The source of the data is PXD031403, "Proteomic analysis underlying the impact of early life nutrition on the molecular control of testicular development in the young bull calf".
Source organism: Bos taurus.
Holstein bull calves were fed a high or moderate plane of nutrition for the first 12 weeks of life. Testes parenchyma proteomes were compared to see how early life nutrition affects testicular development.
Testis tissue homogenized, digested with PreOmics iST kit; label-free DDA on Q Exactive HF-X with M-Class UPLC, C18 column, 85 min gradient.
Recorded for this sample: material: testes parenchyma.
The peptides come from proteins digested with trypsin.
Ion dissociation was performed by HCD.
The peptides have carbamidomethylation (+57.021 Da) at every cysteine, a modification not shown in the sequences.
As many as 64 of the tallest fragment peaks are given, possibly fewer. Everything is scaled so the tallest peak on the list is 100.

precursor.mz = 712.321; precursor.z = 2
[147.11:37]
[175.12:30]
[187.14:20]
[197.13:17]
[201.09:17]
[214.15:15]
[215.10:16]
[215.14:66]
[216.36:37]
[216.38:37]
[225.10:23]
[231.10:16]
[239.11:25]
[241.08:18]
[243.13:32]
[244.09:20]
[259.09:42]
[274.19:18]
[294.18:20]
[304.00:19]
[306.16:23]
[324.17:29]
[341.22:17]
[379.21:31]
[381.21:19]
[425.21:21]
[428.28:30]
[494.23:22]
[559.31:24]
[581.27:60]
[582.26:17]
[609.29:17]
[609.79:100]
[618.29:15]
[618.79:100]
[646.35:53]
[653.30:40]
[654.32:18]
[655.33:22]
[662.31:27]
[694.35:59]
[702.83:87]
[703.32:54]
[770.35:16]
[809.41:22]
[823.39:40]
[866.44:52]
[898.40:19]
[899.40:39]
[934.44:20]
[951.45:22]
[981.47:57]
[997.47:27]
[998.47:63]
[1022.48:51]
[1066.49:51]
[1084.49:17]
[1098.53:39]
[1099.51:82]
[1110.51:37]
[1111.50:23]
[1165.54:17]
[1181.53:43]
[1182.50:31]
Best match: EEVDQELSN[Deamidated]GFR (confidence 0.98)
PTMs: deamidation on N9
Theoretical neutral mass: 1422.6263 Da
Bond coverage: 9 of 11
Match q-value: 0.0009
Measured neutral mass: 1422.627 Da
Annotation:
[147.11:37] ?
[175.12:30] y1
[187.14:20] ?
[197.13:17] ?
[201.09:17] ?
[214.15:15] ?
[215.10:16] ?
[215.14:66] ?
[216.36:37] ?
[216.38:37] ?
[225.10:23] ?
[231.10:16] a2
[239.11:25] ?
[241.08:18] b2-H2O
[243.13:32] ?
[244.09:20] ?
[259.09:42] b2
[274.19:18] ?
[294.18:20] ?
[304.00:19] ?
[306.16:23] ?
[324.17:29] ?
[341.22:17] ?
[379.21:31] y3
[381.21:19] ?
[425.21:21] ?
[428.28:30] ?
[494.23:22] y4
[559.31:24] ?
[581.27:60] y5
[582.26:17] ?
[609.29:17] ?
[609.79:100] ?
[618.29:15] ?
[618.79:100] ?
[646.35:53] ?
[653.30:40] ?
[654.32:18] ?
[655.33:22] ?
[662.31:27] ?
[694.35:59] y6
[702.83:87] ?
[703.32:54] p-H2O++
[770.35:16] ?
[809.41:22] ?
[823.39:40] y7
[866.44:52] ?
[898.40:19] ?
[899.40:39] ?
[934.44:20] y8-NH3
[951.45:22] y8
[981.47:57] ?
[997.47:27] ?
[998.47:63] ?
[1022.48:51] ?
[1066.49:51] y9
[1084.49:17] ?
[1098.53:39] ?
[1099.51:82] ?
[1110.51:37] ?
[1111.50:23] ?
[1165.54:17] y10
[1181.53:43] ?
[1182.50:31] ?